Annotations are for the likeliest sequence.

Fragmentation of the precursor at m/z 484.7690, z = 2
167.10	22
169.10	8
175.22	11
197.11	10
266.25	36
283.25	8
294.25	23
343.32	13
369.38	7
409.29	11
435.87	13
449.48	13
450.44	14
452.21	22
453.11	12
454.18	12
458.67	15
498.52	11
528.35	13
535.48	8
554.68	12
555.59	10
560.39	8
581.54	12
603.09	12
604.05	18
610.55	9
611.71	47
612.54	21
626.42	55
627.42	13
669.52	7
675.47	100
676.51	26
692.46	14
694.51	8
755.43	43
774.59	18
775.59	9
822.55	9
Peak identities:
343.32,y3
528.35,y5
675.47,y6
774.59,y7
294.25,b2
626.42,b5
822.55,b7
167.10,a1
266.25,a2
627.42,b5 isotope
676.51,y6 isotope
775.59,y7 isotope
First choice: [Carbamidomethyl]-HVFGQPVK
Conf.: 45%
Not ruled out: H[Carbamidomethyl]VFGQPVK [40%]

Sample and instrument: Origin (species): Homo sapiens. The sample: strain: MDA-MB-231; material: cells; extract: avidin pulldown of biotinylated proteins. Cleaved with trypsin. MS used: LTQ Orbitrap Velos. Fragment m/z values are accurate only to about 0.5.